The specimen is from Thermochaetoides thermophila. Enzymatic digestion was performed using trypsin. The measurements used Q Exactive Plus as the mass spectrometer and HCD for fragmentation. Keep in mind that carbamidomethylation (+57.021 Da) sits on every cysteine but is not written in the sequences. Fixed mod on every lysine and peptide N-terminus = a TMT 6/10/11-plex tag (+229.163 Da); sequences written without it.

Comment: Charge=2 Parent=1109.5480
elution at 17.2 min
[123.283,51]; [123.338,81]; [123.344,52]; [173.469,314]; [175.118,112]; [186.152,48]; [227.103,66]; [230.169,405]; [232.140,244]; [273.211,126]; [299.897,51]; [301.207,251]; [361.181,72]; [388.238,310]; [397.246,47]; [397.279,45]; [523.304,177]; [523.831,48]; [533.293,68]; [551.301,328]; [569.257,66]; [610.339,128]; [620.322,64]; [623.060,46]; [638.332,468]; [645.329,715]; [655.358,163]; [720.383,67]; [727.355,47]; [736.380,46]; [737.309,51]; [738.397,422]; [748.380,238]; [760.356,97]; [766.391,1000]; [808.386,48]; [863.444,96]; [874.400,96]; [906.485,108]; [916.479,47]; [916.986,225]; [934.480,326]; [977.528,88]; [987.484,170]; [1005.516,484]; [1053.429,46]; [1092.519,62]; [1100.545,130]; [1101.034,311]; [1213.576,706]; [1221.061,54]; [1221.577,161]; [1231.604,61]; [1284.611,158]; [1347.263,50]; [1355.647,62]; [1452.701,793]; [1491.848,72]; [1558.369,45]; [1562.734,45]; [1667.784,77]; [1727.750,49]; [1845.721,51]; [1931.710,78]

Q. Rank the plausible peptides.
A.
#1 ASYSQPAAPELNDANVEGR - 99%

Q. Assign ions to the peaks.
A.
  175.12 y1
  227.10 internal PE
  230.17 tag ion
  232.14 y2
  273.21 a1
  301.21 b1
  361.18 y3
  388.24 b2
  523.30 a3
  533.29 b3-18
  551.30 b3
  569.26 internal PELND
  610.34 a4
  620.32 b4-18
  638.33 b4
  645.33 y6
  738.40 a5
  748.38 b5-18
  760.36 y7
  766.39 b5
  863.44 b6
  874.40 y8
  906.49 a7
  934.48 b7
  977.53 a8
  987.48 y9
  1005.52 b8
  1100.55 precursor-18^2
  1101.03 precursor-17^2
  1213.58 y11
  1231.60 b10
  1284.61 y12
  1355.65 y13
  1452.70 y14
  1667.78 y16

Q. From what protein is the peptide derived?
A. non-specific serine/threonine protein kinase (CTHT_0073340, G0SHT9, Chaetomium thermophilum), residues 682 to 700.

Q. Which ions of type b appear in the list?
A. b1, b2, b3, b4, b5, b6, b7, b8 and b10.

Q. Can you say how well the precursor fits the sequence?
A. The expected m/z is 1109.5505, making the error -2.3 ppm.

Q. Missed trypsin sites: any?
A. Missed cleavages: none.